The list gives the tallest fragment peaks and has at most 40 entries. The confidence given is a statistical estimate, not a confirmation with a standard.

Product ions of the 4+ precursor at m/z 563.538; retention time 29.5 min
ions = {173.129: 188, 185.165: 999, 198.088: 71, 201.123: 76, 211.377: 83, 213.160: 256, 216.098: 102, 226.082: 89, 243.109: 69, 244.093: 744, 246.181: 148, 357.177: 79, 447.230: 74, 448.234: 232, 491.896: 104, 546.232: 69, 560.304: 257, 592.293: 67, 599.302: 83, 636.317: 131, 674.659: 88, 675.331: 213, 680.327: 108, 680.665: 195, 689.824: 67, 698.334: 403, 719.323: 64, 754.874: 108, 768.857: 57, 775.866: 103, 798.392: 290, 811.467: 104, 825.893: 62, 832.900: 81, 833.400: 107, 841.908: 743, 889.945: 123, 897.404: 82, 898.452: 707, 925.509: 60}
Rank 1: LVN[Deamidated]QLSSLPDRNTHN[Deamidated]GQEVK
Confidence: good
Alternatives: LVNQ[Deamidated]LSSLPDRNTHN[Deamidated]GQEVK (speculative)
These differ only in where the modification sits.
Chemical formula: C94H155N29O35
Calculated mass: 2250.1240 Da
Share of listed intensity explained: 81%
Cleavages seen: 10 of 19
Taxon: Synechocystis sp.
Measured neutral mass: 2250.123 Da
Order not fixed by the main ion series: L1-V2, N3-Q4, P9-D10, R11-H14, G16-E18, V19-K20
Peaks accounted for for the leading candidate:
173.129,int(LS-CO)
185.165,a2
198.088,int(NT-H2O)
201.123,int(LS)
213.160,b2
216.098,int(NT)
244.093,int(N[Deamidated]Q)
246.181,y2
357.177,int(N[Deamidated]QL)
560.304,y5
592.293,y10++
599.302,y16+++
675.331,y6
680.327,y18+++
680.665,y18+++ isotope
689.824,y12-NH3++
698.334,y12++
754.874,y13++
798.392,y14++
832.900,y15-H2O++
833.400,y15-NH3++
841.908,y15++
889.945,y16-NH3++
898.452,y16++

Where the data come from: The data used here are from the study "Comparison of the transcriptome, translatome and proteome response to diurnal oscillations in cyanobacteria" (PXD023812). The sample under study is from Synechocystis sp. PCC 6803 substr. GT-I. The sample: strain: PCC 6803 substrain GT-I; material: cells; medium: BG-11; setting: turbidostat photobioreactor, artificial day-night light regime, 7% CO2. For digestion, trypsin was used. Instrument = Q Exactive HF; fragmentation = HCD.